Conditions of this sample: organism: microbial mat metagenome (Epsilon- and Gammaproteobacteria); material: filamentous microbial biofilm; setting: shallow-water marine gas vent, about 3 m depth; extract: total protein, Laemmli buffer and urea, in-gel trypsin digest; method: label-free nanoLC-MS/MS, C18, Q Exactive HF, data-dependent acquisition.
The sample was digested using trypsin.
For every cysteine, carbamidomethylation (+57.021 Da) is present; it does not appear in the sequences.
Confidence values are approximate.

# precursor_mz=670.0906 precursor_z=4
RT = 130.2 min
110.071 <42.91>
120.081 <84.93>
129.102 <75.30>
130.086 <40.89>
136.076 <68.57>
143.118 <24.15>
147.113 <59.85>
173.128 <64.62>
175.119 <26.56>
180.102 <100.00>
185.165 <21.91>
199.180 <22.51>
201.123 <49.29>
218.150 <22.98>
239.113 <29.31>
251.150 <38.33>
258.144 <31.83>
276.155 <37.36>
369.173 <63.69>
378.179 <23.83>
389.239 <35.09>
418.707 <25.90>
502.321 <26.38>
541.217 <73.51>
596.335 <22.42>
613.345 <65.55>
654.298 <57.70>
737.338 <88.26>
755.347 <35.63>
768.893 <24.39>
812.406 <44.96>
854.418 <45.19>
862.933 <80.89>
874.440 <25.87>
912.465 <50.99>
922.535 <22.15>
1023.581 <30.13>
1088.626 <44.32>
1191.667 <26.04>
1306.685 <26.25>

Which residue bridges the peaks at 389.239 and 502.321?
Subtraction gives 113.082, which matches the residue mass of leucine or isoleucine (L/I) (113.084).

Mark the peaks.
y1 147.113, y2 276.155, y3 389.239, y4 502.321, y10 1191.667, y10²⁺ 596.335, y11 1306.685, y13²⁺ 768.893, y14²⁺ 812.406, y15²⁺ 862.933, y16²⁺ 912.465, b2 239.113, b5 541.217, b6 654.298, b7 755.347, b7²⁺ 378.179, b8 854.418, y1-H2O 129.102, y1-NH3 130.086, y2-H2O 258.144, b7-H2O 737.338, b7-H2O²⁺ 369.173, b8-H2O²⁺ 418.707, internal TV-CO 173.128, internal TV 201.123, imm(H) 110.071, imm(F) 120.081

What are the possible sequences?
THGMNITVVTSTEN[Deamidated]DKEAFVLLEK, 0.98

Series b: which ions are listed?
b2, b5, b6, b7 and b8.

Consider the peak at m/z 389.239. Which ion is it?
m/z 389.239 is assigned as y3, that is, the last 3 residues (LEK), charge 1+.

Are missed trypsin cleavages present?
missed=1; after K16.